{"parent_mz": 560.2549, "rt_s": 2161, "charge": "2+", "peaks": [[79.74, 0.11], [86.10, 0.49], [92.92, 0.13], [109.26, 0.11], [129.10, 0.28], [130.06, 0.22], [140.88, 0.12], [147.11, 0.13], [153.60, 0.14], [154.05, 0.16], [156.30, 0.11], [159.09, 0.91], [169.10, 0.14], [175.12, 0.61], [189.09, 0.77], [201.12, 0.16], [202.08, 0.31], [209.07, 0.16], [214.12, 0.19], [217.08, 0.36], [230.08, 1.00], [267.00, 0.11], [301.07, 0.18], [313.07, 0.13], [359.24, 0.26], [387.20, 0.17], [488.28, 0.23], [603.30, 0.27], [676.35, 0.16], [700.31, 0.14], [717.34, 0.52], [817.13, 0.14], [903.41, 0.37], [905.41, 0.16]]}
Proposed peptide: SEWNDEAIR
Reliability: 99%
Mods: none; Chemical formula: C47H70N14O18; Error: -3.6 ppm; Bonds covered: 6 of 8; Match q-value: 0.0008; Protein: DUF262 domain-containing protein (NITMOv2_3340, A0A0K2GFJ8); Observed mass: 1118.495 Da; Order not shown by the fragments: S1-E2, A7-I8
Ion assignments:
175.12: y1
359.24: y3
488.28: y4
603.30: y5
717.34: y6
903.41: y7
217.08: b2
700.31: y6-17
189.09: a2
202.08: int(ND-28)
230.08: int(ND)
86.10: Imm-L/I
159.09: Imm-W

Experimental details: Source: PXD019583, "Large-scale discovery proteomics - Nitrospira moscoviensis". Organism: Nitrospira moscoviensis. The sample: run type: fraction series; strain: M-1; genome: NZ_CP011801.1; material: cells; medium: NOB mineral salts medium with nitrite; setting: membrane bioreactor, steady state; extract: soluble protein fraction, high pH reversed-phase fractionated; fraction: high pH fraction 1. The digesting enzyme was trypsin. Spectra from Q Exactive.